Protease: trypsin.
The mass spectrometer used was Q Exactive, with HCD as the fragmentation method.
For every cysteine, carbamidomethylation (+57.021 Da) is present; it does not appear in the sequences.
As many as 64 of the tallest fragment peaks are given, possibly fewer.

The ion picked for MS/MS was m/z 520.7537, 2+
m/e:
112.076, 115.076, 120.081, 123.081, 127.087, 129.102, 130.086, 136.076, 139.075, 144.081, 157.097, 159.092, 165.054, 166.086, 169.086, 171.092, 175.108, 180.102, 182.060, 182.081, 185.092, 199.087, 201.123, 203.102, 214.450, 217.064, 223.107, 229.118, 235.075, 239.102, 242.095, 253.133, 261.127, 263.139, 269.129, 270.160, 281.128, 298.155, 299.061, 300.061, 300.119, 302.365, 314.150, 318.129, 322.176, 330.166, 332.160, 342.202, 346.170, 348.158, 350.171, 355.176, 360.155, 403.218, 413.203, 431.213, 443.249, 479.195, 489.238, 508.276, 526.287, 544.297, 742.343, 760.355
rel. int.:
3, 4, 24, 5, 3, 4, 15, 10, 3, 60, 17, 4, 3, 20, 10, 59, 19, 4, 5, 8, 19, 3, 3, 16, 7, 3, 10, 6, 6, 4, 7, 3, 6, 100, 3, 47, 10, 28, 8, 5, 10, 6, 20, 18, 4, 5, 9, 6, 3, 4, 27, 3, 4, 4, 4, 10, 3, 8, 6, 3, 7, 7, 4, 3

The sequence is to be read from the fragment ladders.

The precursor is at m/z 520.7537, its charge is 2+, and its neutral mass is 1039.493 Da.

y ladder from the C-terminus, baseline water + proton = 19.018:
y1 166.086: +147.068 = F
y2 263.139: +97.053 = P
y3 350.171: +87.032 = S
From: last y ion; to: whole peptide (MH+); difference: 690.33 = unidentified residues

Stepping through the b ions from the N-terminus, beginning from a proton (1.007):
b2 203.102: +202.095 = tentatively A + M, or T + T, order unknown
b3 318.129: +115.027 = D
b4 431.213: +113.084 = L/I
b5 544.297: +113.084 = L/I

The complement of y 350.171 lies 147.04 from b 544.297: M(+15.99)

That gives [202.095]DLLM[+15.9949]SPF; these steps do not settle the rest. Read L as L or I.

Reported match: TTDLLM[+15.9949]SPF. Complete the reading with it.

TT accounts for the 202.095 gap (calc. 202.095).
The whole peptide comes to 1039.490 Da, against 1039.493 measured.

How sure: confident
What each peak is: 166.086: y1, 263.139: y2, 350.171: y3, 203.102: b2, 318.129: b3, 431.213: b4, 544.297: b5, 332.160: y3-H2O, 479.195: y4-H2O, 185.092: b2-H2O, 300.119: b3-H2O, 413.203: b4-H2O, 526.287: b5-H2O, 760.355: b7-H2O, 175.108: a2, 403.218: a4, 201.123: internal DL-CO, 217.064: internal M[+15.9949]S-H2O, 229.118: internal DL, 235.075: internal M[+15.9949]S, 261.127: internal LM[+15.9949], 330.166: internal TDL, 342.202: internal DLL, 348.158: internal LM[+15.9949]S, 443.249: internal TDLL, 489.238: internal DLLM[+15.9949], 120.081: immonium F